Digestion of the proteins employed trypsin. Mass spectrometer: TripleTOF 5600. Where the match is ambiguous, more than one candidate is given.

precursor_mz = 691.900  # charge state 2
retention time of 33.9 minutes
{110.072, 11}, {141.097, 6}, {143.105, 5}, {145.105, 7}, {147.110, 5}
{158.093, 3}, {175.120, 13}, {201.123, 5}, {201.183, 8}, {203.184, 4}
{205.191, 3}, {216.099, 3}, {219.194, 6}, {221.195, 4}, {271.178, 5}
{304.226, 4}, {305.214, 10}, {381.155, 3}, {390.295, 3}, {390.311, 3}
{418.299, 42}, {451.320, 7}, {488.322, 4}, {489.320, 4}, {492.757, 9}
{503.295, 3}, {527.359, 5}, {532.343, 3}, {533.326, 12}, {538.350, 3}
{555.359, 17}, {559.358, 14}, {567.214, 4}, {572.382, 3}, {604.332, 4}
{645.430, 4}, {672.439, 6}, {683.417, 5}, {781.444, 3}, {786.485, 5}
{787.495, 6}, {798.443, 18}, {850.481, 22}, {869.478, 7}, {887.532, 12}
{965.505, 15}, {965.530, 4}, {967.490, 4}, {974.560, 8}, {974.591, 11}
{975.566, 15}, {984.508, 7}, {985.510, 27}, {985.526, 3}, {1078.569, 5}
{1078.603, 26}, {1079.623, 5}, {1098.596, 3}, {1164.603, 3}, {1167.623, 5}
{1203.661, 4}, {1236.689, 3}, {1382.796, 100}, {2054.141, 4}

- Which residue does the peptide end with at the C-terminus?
  R, that is, arginine.

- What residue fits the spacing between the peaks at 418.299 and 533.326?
  The gap comes to 115.027. The residue that fits is aspartate (D), residue mass 115.027.

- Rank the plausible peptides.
  [+304.2054]-IDTFVQSIR
Posterior probability: 99%
Other candidates: none

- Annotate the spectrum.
  175.120 is y1+; 503.295 is y4+; 850.481 is y7+; 965.505 is y8+; 418.299 is b1+; 533.326 is b2+; 781.444 is b4+; 158.093 is y1-NH3+; 271.178 is y2-NH3+; 1078.569 is b7-NH3+; 1382.796 is parent+; 305.214 is cleaved tag

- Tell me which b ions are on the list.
  b1, b2 and b4.

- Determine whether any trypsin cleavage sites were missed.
  It has none.

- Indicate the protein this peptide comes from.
  Thioredoxin domain-containing protein (Ahy_A10g050952, A0A445BAY6), residues 156 to 164.

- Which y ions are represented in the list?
  y1, y4, y7 and y8.